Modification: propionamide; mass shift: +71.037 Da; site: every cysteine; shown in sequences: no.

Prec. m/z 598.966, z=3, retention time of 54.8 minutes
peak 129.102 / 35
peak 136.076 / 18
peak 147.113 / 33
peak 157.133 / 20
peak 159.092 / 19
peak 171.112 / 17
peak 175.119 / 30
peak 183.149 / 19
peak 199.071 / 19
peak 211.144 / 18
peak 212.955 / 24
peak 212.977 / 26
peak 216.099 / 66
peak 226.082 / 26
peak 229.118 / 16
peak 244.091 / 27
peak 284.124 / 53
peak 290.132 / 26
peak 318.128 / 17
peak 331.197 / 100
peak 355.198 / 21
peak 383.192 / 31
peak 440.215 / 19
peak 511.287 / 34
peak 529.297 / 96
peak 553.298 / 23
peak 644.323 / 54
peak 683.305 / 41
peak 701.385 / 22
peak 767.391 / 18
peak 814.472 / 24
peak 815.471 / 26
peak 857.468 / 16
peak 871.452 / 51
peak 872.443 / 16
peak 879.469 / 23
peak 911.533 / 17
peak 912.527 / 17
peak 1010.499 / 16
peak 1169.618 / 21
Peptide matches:
1) NEPADVGLQNLDPTPSK (prob. 99%)
Modifications: none | Formula: C76H123N21O29 | Bonds covered: 8 of 16 | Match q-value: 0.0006 | Protein: Solute carrier family 37 member 4 (SLC37A4, A0A3Q1LIP1) | Precursor neutral mass: 1793.876 Da
Fragment assignments: 129.102 is y1-H2O | 147.113 is y1 | 171.112 is internal GL | 216.099 is a2 | 226.082 is b2-H2O | 229.118 is internal LD | 244.091 is b2 | 284.124 is internal PAD | 331.197 is y3 | 383.192 is internal PADV | 440.215 is internal NLDP | 511.287 is y5-H2O | 529.297 is y5 | 553.298 is internal PADVGL | 644.323 is y6 | 683.305 is b7 | 767.391 is y15-H2O++ | 871.452 is y8 | 1169.618 is y11

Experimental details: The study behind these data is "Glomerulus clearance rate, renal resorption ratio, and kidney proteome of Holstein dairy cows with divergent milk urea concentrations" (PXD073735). The biological source of the sample is Bos taurus. Conditions of this sample: strain: German Holstein; material: kidney cortex and medulla; medium: total mixed ration, 15% crude protein. Digestion protease: trypsin. Which instrument? Q Exactive HF.